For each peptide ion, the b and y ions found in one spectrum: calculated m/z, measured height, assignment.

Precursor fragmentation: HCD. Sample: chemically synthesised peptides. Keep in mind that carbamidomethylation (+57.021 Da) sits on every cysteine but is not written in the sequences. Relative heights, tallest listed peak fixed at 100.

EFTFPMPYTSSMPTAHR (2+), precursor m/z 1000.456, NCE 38
175.119 35 y1
277.118 43 b2
312.178 6 y2
378.166 26 b3
484.263 5 y4
581.315 43 y5
624.296 8 y11++
712.356 9 y6
738.342 5 y13++
799.388 10 y7
886.420 28 y8
987.468 44 y9
1150.531 20 y10
1247.584 100 y11
1378.624 23 y12
1475.677 59 y13

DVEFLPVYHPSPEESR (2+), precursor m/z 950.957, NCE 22
175.119 4 y1
215.103 7 b2
262.151 13 y2
344.145 21 b3
391.194 4 y3
469.720 3 y8++
491.214 58 b4
604.298 41 b5
617.289 6 y5
649.312 100 y11++
701.350 4 b6
704.321 5 y6
705.854 18 y12++
779.388 20 y13++
800.419 6 b7
801.374 67 y7
843.910 11 y14++
893.444 25 y15++
938.433 38 y8
963.482 10 b8
1100.541 26 b9
1297.617 65 y11
1410.701 4 y12

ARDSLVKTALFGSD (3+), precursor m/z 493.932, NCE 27
134.045 74 y1
221.077 56 y2
228.146 2 b2
278.098 16 y3
343.172 3 b3
385.730 2 b7++
425.167 8 y4
430.204 4 b4
436.253 5 b8++
471.772 13 b9++
528.314 36 b10++
543.289 26 b5
601.848 23 b11++
630.359 28 b12++
642.357 100 b6
673.875 11 b13++
770.452 11 b7
838.430 3 y8
942.537 1 b9

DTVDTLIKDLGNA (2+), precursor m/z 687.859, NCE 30
204.098 22 y2
217.082 100 b2
261.119 15 y3
316.150 32 b3
374.203 5 y4
431.177 23 b4
489.230 4 y5
501.261 3 b9++
532.225 27 b5
617.325 90 y6
645.309 23 b6
730.409 83 y7
758.393 10 b7
843.493 35 y8
944.541 34 y9
1001.515 23 b9
1059.568 51 y10
1114.599 14 b10
1158.636 8 y11
1171.620 12 b11

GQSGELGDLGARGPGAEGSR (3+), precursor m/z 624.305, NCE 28
186.087 19 b2
273.119 4 b3
319.172 1 y3
459.183 2 b5
507.757 6 y11++
564.299 19 y12++
572.267 1 b6
621.813 5 y13++
650.324 38 y14++
706.866 34 y15++
730.348 1 y8
771.387 9 y16++
799.898 35 y17++
843.414 100 y18++

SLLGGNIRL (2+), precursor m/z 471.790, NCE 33
132.102 7 y1
201.123 30 b2
288.203 2 y2
371.229 1 b4
371.732 1 y7++
401.287 1 y3
515.330 1 y4
572.352 13 y5
629.373 100 y6
742.457 73 y7

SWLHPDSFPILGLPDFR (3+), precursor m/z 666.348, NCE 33
175.119 8 y1
267.637 12 y4++
274.119 4 b2
322.187 96 y2
324.179 3 y5++
437.214 5 y3
485.725 7 b8++
514.300 4 y9++
524.262 19 b4
534.267 87 y4
590.793 2 b10++
621.314 2 b5
647.351 12 y5
675.846 1 b12++
704.373 100 y6
736.341 3 b6
817.457 63 y7
823.373 7 b7
930.541 10 y8
970.442 58 b8
1027.594 5 y9
1067.495 3 b9
1180.579 27 b10
1350.684 7 b12

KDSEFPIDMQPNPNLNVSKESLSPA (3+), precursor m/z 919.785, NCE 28
187.108 100 y2
244.129 4 b2
274.140 23 y3
460.204 3 b4
607.272 19 b5
678.362 6 y13++
731.393 6 y7
783.910 8 y15++
817.409 6 b7
818.425 12 y8
863.909 3 b15++
917.494 5 y9
932.436 14 b8
1031.537 6 y10
1063.476 7 b9
1191.535 25 b10
1242.607 3 b22++
1286.123 3 b23++
1355.717 4 y13
1402.631 6 b12

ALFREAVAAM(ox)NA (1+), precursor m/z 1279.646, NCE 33
488.298 100 b4
617.341 93 b5
688.378 43 b6
787.446 36 b7
858.483 43 b8
929.520 50 b9
1208.609 86 y11

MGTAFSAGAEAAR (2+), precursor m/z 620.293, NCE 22
175.119 5 y1
189.069 7 b2
246.156 5 y2
290.117 23 b3
317.193 7 y3
361.154 26 b4
440.220 6 y9++
446.236 12 y4
475.738 3 y10++
508.222 26 b5
526.262 14 y11++
554.773 8 y12++
574.294 64 y6
595.254 9 b6
645.331 46 y7
666.292 11 b7
723.313 2 b8
732.363 100 y8
794.350 2 b9
879.432 68 y9
923.393 2 b10
950.469 20 y10
994.430 1 b11
1051.517 4 y11
1065.467 1 b12
1108.538 7 y12

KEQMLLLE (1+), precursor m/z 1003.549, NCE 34
148.060 2 y1
258.145 27 b2
261.145 8 y2
386.203 32 b3
517.244 30 b4
630.328 85 b5
743.412 100 b6
746.412 2 y6
856.496 50 b7

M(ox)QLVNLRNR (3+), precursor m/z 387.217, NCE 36
175.119 30 y1
223.135 1 y3++
276.101 4 b2
279.677 12 y4++
289.162 21 y2
336.699 52 y5++
386.233 100 y6++
442.775 41 y7++
445.263 1 y3
506.804 7 y8++
672.390 5 y5
771.458 1 y6

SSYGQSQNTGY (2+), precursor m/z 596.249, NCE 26
175.071 17 b2
182.081 100 y1
239.103 69 y2
338.135 8 b3
340.150 19 y3
395.156 15 b4
454.193 23 y4
523.215 29 b5
582.252 7 y5
610.247 7 b6
669.284 29 y6
738.305 10 b7
852.348 9 b8
854.364 7 y8
953.396 19 b9
1010.417 17 b10

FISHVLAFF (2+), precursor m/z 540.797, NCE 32
166.086 100 y1
261.160 3 b2
292.663 1 b5++
313.155 33 y2
349.205 2 b6++
384.724 1 b7++
485.251 19 b4
584.319 42 b5
697.403 32 b6
768.440 73 b7
820.435 3 y7
915.509 14 b8